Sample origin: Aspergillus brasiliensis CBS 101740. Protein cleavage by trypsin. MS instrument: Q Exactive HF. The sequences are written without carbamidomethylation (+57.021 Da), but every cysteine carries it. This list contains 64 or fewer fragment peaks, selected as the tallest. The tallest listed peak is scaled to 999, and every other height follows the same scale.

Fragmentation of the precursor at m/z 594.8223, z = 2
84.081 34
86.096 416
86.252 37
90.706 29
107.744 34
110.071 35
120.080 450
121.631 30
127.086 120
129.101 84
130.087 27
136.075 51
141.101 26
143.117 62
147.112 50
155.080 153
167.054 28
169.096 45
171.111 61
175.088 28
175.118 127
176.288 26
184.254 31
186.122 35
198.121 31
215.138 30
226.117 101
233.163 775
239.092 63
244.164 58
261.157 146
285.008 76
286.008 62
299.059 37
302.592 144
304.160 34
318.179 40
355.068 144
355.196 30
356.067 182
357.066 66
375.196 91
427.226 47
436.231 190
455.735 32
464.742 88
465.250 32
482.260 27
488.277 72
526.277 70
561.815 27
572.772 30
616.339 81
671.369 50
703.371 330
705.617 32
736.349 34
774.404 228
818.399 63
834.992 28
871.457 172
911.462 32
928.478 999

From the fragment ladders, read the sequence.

At charge 2+, a precursor m/z of 594.8223 gives a neutral mass of 1187.630 Da.

y series, read from the C-terminus, starting from water plus a proton (19.018):
y1 175.118: +156.100 = R
y2 304.160: +129.042 = E
y3 375.196: +71.036 = A
y4 488.277: +113.081 = L/I
y5 616.339: +128.062 = Q
y6 703.371: +87.032 = S
y7 774.404: +71.033 = A
y8 871.457: +97.053 = P
y9 928.478: +57.021 = G
How far from the last y ion to MH+? 260.16 = a gap that could be F + L/I

b series, N-terminal residue first, counted from a proton (1.007):
b2 261.157: +260.150 = a gap that could be F + L/I
b3 318.179: +57.022 = G

What the steps support is <260.150>GPASQLAER; they leave the rest open. Each L may be isoleucine.

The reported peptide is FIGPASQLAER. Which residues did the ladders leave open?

260.150 Da is FI, whose residues add up to 260.152.
The peptide's calculated mass is 1187.630 Da.

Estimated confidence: near certain, 99%
Fragment assignments: 86.096 -> L/I immonium, 120.080 -> F immonium, 127.086 -> int. GP-28, 141.101 -> int. PA-28, 143.117 -> int. IG-28, 155.080 -> int. GP, 169.096 -> int. PA, 171.111 -> int. IG, 175.118 -> y1, 226.117 -> int. GPA, 233.163 -> a2, 261.157 -> b2, 304.160 -> y2, 318.179 -> b3, 375.196 -> y3, 427.226 -> y8-18^2, 436.231 -> y8^2, 455.735 -> y9-18^2, 464.742 -> y9^2, 488.277 -> y4, 616.339 -> y5, 703.371 -> y6, 774.404 -> y7, 871.457 -> y8, 928.478 -> y9